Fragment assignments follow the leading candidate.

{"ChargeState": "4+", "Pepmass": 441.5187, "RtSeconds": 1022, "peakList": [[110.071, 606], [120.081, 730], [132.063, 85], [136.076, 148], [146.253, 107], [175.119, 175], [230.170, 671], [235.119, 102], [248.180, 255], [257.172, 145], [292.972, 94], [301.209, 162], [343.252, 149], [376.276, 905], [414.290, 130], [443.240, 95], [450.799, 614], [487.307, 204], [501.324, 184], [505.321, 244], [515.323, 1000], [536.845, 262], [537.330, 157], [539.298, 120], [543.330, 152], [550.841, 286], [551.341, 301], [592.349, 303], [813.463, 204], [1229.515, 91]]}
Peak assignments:
whole tag: 230.170
b1: 301.209
y1: 376.276
b2: 414.290
b4^2: 450.799
y2-H2O: 487.307
y2: 505.321
b5^2: 515.323
b3: 543.330
b6^2: 550.841
b6^2 13C: 551.341
y3: 592.349
Match: [TMT6plex]-ALEK[TMT6plex]EAASEK[TMT6plex], 99%
Modified residues: a TMT 6/10/11-plex tag on the N-terminus, a TMT 6/10/11-plex tag on K4 and a TMT 6/10/11-plex tag on K10; Monoisotopic mass: 1762.0445 Da; Explained intensity: 57%; Backbone bonds with an ion: 9 of 9; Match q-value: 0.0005; From protein: Amyloid beta precursor like protein 2 (APLP2, Q06481); Location: 440-449; Measured neutral mass: 1762.046 Da; Order not fixed by the main ion series: none

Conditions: organism=Homo sapiens. Recorded for this sample: material: vitreous humor. Proteolysis: trypsin. Fragmentation by HCD; spectra measured on Orbitrap Exploris 480.